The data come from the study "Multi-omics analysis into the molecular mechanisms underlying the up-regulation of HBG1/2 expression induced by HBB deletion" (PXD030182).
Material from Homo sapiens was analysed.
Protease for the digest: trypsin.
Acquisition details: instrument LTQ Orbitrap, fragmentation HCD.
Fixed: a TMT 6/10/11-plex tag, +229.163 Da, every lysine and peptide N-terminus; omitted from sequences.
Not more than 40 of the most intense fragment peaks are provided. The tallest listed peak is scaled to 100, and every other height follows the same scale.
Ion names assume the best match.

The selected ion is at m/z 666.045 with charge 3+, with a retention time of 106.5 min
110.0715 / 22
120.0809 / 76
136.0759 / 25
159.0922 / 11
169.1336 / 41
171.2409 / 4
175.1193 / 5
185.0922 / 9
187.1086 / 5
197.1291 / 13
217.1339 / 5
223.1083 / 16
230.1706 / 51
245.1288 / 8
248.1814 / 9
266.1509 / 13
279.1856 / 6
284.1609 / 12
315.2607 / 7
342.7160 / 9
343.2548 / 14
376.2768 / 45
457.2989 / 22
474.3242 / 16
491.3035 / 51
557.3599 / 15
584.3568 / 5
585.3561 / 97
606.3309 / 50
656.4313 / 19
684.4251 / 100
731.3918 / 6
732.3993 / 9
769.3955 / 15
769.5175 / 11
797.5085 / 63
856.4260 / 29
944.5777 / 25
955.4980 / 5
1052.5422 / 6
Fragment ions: [(376.2768, "y1 +K"), (491.3035, "y2 +D"), (606.3309, "y3 +N(deam)"), (769.3955, "y4 +Y"), (856.4260, "y5 +S"), (955.4980, "y6 +V"), (1052.5422, "y7 +P"), (343.2548, "b1 +L"), (457.2989, "b2 +N"), (585.3561, "b3 +Q"), (684.4251, "b4 +V"), (797.5085, "b5 +I"), (944.5777, "b6 +F"), (315.2607, "a1"), (557.3599, "a3"), (656.4313, "a4"), (769.5175, "a5"), (169.1336, "internal PV-CO"), (187.1086, "internal VS"), (197.1291, "internal PV"), (217.1339, "internal FP-CO"), (245.1288, "internal FP"), (266.1509, "internal PVS-H2O"), (284.1609, "internal PVS"), (120.0809, "F immonium"), (136.0759, "Y immonium"), (230.1706, "whole tag")]
Matches: {"LNQVIFPVSYN(deam)DK": 0.99}
Theoretical neutral mass: 1995.1083 Da | Intensity explained: 87% | Bond coverage: 12 of 12 | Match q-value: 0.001 | Source protein: N-alpha-acetyltransferase 50 (NAA50, Q9GZZ1) | Position in protein: 22-34 | Residues whose order the peaks leave open: none